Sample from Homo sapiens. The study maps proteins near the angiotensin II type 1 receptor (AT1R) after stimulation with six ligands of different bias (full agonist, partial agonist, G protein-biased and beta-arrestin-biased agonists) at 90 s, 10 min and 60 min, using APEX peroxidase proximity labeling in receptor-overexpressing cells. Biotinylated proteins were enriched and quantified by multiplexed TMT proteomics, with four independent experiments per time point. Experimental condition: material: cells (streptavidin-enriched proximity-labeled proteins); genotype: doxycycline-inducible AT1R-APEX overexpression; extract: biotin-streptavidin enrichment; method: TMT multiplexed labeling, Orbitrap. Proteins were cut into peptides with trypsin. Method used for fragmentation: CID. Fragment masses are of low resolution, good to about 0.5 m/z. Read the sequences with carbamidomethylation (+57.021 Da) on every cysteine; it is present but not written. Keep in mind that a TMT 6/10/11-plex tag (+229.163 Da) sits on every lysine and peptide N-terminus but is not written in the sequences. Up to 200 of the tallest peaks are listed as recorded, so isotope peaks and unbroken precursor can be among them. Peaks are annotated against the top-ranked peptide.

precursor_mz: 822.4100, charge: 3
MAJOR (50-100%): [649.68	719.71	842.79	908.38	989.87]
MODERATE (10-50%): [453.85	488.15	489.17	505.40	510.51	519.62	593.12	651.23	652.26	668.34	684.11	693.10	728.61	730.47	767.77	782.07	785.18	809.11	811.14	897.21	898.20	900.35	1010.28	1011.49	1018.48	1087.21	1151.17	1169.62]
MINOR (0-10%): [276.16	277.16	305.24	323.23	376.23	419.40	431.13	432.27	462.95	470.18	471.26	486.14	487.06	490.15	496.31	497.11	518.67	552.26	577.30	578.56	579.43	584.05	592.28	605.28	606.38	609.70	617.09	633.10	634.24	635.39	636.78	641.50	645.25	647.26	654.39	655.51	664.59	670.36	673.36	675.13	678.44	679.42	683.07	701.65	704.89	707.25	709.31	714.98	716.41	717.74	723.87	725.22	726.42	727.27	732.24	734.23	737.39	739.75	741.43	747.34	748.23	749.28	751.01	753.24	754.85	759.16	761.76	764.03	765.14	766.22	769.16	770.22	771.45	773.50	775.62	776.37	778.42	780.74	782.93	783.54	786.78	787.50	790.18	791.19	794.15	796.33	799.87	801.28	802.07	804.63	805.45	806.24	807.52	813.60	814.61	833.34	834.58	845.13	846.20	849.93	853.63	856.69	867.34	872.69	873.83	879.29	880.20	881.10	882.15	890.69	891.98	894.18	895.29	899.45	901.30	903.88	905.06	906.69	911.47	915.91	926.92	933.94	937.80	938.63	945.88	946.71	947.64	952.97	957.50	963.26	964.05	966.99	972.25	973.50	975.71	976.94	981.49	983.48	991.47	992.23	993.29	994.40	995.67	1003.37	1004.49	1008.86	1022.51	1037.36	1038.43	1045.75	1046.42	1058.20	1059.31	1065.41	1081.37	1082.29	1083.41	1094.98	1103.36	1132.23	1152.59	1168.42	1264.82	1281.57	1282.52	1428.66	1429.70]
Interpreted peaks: 431.13 is y3 +HQF, 488.15 is y4 +G, 651.23 is y5 +Y, 782.07 is y6 +M, 897.21 is y7 +D, 1010.28 is y8 +I, 1081.37 is y9 +A, 1168.42 is y10 +S, 1037.36 is b7, 519.62 is b7 2+, 593.12 is b8 2+ +F, 649.68 is b9 2+ +L, 693.10 is b10 2+ +S, 728.61 is b11 2+ +A, 785.18 is b12 2+ +I, 842.79 is b13 2+ +D, 908.38 is b14 2+ +M, 989.87 is b15 2+ +Y, 1018.48 is b16 2+ +G, 462.95 is b6 2+ or b2-H2O, 684.11 is b10-H2O 2+ or b10-NH3 2+, 719.71 is b11-H2O 2+ or b11-NH3 2+, 489.17 is y4 isotope, 652.26 is y5 isotope, 782.93 is y6 isotope, 1038.43 is b7 isotope
Proposed peptide: HNQVESIFLSAIDMYGHQF
Certainty: 99%
Other candidates: none close
Precursor mass error: +1.4 ppm
Backbone bonds with an ion: 10 of 18
Peptide ends: one end was not made by the enzyme